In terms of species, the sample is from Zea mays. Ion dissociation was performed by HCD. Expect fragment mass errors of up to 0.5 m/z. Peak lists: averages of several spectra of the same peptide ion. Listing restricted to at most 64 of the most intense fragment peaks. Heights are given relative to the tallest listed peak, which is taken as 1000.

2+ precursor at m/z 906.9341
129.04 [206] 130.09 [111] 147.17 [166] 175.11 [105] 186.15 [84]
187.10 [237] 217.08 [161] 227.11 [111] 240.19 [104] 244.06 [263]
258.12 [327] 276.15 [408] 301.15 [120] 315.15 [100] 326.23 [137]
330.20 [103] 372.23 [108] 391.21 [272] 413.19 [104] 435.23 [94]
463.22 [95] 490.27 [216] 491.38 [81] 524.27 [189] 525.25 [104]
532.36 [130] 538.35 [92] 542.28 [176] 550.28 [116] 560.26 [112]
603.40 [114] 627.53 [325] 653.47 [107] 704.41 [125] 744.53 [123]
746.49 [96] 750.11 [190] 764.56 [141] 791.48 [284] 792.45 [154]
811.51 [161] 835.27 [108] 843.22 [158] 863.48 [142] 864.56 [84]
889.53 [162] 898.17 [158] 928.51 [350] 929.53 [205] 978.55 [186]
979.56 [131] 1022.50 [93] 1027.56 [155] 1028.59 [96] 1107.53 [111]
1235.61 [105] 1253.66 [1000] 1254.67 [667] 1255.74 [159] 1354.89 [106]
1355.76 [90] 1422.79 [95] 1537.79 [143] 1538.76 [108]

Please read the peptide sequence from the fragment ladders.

The precursor ion (m/z 906.9341, charge 2+) has a neutral mass of 1811.854 Da.

We read the y series from the C-terminus, starting from water plus a proton (19.018):
y1 147.17: +128.15 = K/Q
y2 276.15: +128.98 = E
y3 391.21: +115.06 = D
y4 490.27: +99.06 = V
y5 603.40: +113.13 = L/I
y6 704.41: +101.01 = T
y7 791.48: +87.07 = S
y8 928.51: +137.03 = H
y9 1027.56: +99.05 = V
y11 1253.66: +226.10 = a gap that may be E + P, or L/I + L/I (this step gives no order)
Delta (MH+ - last y): 559.20 = an unresolved gap

For the b series, read from the N-terminus and start from a proton (1.007):
b(n) 129.04: +128.03 = a gap that may be K/Q, or A + G (this step gives no order)
b(n) 186.15: +57.11 = G
b(n) 315.15: +129.00 = E
b(n) 372.23: +57.08 = G
b(n) 560.26: +188.03 = a gap that may be G + M, or S + T (this step gives no order)
b(n) 1022.50: +462.24 = an unresolved gap
b(n) 1422.79: +400.29 = an unresolved gap
b(n) 1537.79: +115.00 = D
Between the last b ion and the whole peptide (MH+ - H2O): 257.06 = a gap that may be A + W, or E + K/Q, or R + T (this step gives no order)

From these steps alone: {128.03}GEG{188.03}{226.10}VHSTLVDE(K/Q). Read L as L or I.

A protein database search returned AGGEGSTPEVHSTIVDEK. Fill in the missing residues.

AG weighs 128.059, for the gap of 128.03.
ST weighs 188.080, for the gap of 188.03.
PE weighs 226.095, for the gap of 226.10.
Its calculated mass is 1811.854 Da, and the precursor gives 1811.854.

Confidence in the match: confident
Annotated peaks: 1253.66 y11+; 1254.67 y11+ M+1; 276.15 y2+; 928.51 y8+; 258.12 y2-H2O+; 627.53 y11++; 791.48 y7+; 391.21 y3+; 490.27 y4+; 129.04 b2+; 929.53 y8+ M+1; 750.11 y14++; 542.28 b7-H2O+; 147.17 y1+; 843.22 y16++; 898.17 p-H2O++; 1027.56 y9+; 792.45 y7+ M+1; 1537.79 b16+; 704.41 y6+; 603.40 y5+; 560.26 b7+; 1538.76 b16+ M+1; 372.23 b5+; 1235.61 y11-H2O+; 315.15 b4+; 1028.59 y9+ M+1; 1422.79 b15+; 1022.50 b11+; 186.15 b3+; 491.38 y4+ M+1